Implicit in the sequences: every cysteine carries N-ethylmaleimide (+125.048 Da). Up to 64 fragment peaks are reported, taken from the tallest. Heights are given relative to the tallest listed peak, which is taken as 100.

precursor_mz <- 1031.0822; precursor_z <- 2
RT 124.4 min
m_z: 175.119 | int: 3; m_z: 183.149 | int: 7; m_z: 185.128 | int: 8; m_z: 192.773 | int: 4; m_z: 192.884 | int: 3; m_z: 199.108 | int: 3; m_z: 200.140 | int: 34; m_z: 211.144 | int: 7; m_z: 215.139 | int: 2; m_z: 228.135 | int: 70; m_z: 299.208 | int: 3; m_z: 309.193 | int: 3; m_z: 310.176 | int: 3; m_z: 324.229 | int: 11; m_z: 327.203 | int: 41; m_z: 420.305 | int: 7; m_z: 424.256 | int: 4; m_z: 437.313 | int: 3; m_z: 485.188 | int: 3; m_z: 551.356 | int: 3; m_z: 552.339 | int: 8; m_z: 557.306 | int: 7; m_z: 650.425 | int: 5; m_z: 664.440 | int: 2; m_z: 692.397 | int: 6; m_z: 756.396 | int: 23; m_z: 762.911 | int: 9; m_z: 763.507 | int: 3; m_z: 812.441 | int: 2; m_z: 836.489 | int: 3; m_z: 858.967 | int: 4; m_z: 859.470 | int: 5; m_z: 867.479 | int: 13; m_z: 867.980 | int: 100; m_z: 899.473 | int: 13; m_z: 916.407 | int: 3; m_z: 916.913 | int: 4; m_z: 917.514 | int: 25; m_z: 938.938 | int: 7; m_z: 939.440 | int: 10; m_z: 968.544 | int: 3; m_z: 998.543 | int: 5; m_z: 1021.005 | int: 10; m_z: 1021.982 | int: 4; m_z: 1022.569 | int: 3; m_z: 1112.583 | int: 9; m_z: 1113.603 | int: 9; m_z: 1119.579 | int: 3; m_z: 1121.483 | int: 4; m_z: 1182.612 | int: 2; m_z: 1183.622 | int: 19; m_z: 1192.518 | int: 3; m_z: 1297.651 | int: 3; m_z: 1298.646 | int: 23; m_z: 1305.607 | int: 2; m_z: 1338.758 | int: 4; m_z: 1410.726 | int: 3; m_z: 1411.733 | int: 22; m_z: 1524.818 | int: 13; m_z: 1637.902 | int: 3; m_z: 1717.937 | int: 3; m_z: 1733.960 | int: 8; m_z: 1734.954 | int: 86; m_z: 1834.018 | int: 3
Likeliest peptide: NIVPILLDANVSNYDK[+8.0142]VR[+10.0083] (99%)
Modified residues: a heavy SILAC label on K16 and a heavy SILAC label on R18 | Molecular formula: C79[13C]12H151N19[15N]6O28 | Calculated mass: 2060.1385 Da | Mass error: +5.5 ppm | Bonds covered: 13 of 17 | Organism: Drosophila melanogaster
Identified fragments:
m_z: 175.119 | int: 3 | label: ?; m_z: 183.149 | int: 7 | label: internal PI-CO; m_z: 185.128 | int: 8 | label: y1; m_z: 192.773 | int: 4 | label: ?; m_z: 192.884 | int: 3 | label: ?; m_z: 199.108 | int: 3 | label: ?; m_z: 200.140 | int: 34 | label: a2; m_z: 211.144 | int: 7 | label: internal PI; m_z: 215.139 | int: 2 | label: ?; m_z: 228.135 | int: 70 | label: b2; m_z: 299.208 | int: 3 | label: a3; m_z: 309.193 | int: 3 | label: b3-H2O; m_z: 310.176 | int: 3 | label: b3-NH3; m_z: 324.229 | int: 11 | label: internal PIL; m_z: 327.203 | int: 41 | label: b3; m_z: 420.305 | int: 7 | label: y3; m_z: 424.256 | int: 4 | label: b4; m_z: 437.313 | int: 3 | label: internal PILL; m_z: 485.188 | int: 3 | label: ?; m_z: 551.356 | int: 3 | label: ?; m_z: 552.339 | int: 8 | label: internal PILLD; m_z: 557.306 | int: 7 | label: ?; m_z: 650.425 | int: 5 | label: b6; m_z: 664.440 | int: 2 | label: ?; m_z: 692.397 | int: 6 | label: ?; m_z: 756.396 | int: 23 | label: ?; m_z: 762.911 | int: 9 | label: y13 2+; m_z: 763.507 | int: 3 | label: b7; m_z: 812.441 | int: 2 | label: y6; m_z: 836.489 | int: 3 | label: ?; m_z: 858.967 | int: 4 | label: y15-H2O 2+; m_z: 859.470 | int: 5 | label: y15-NH3 2+; m_z: 867.479 | int: 13 | label: ?; m_z: 867.980 | int: 100 | label: y15 2+; m_z: 899.473 | int: 13 | label: y7; m_z: 916.407 | int: 3 | label: ?; m_z: 916.913 | int: 4 | label: ?; m_z: 917.514 | int: 25 | label: y16 2+; m_z: 938.938 | int: 7 | label: ?; m_z: 939.440 | int: 10 | label: ?; m_z: 968.544 | int: 3 | label: ?; m_z: 998.543 | int: 5 | label: y8; m_z: 1021.005 | int: 10 | label: ?; m_z: 1021.982 | int: 4 | label: ?; m_z: 1022.569 | int: 3 | label: parent-NH3 2+; m_z: 1112.583 | int: 9 | label: y9; m_z: 1113.603 | int: 9 | label: ?; m_z: 1119.579 | int: 3 | label: ?; m_z: 1121.483 | int: 4 | label: ?; m_z: 1182.612 | int: 2 | label: ?; m_z: 1183.622 | int: 19 | label: y10; m_z: 1192.518 | int: 3 | label: ?; m_z: 1297.651 | int: 3 | label: ?; m_z: 1298.646 | int: 23 | label: y11; m_z: 1305.607 | int: 2 | label: ?; m_z: 1338.758 | int: 4 | label: ?; m_z: 1410.726 | int: 3 | label: ?; m_z: 1411.733 | int: 22 | label: y12; m_z: 1524.818 | int: 13 | label: y13; m_z: 1637.902 | int: 3 | label: y14; m_z: 1717.937 | int: 3 | label: y15-NH3; m_z: 1733.960 | int: 8 | label: ?; m_z: 1734.954 | int: 86 | label: y15; m_z: 1834.018 | int: 3 | label: y16

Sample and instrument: Taxonomy: Drosophila melanogaster. S2R+ cells depleted by dsRNA over 6 days, MG132 for 6 h before RIPA lysis; SILAC heavy/light lysates mixed 1:1, in-gel trypsin digestion, C18 StageTips; LC-MS/MS on Q Exactive Plus, MaxQuant quantification. Conditions of this sample: strain: S2R+; material: cells; silac mix: Hakai knockdown (heavy) vs lacZ control knockdown (light), forward. Peptides were produced with trypsin as the protease. Instrument: Q Exactive Plus (fragmentation by HCD).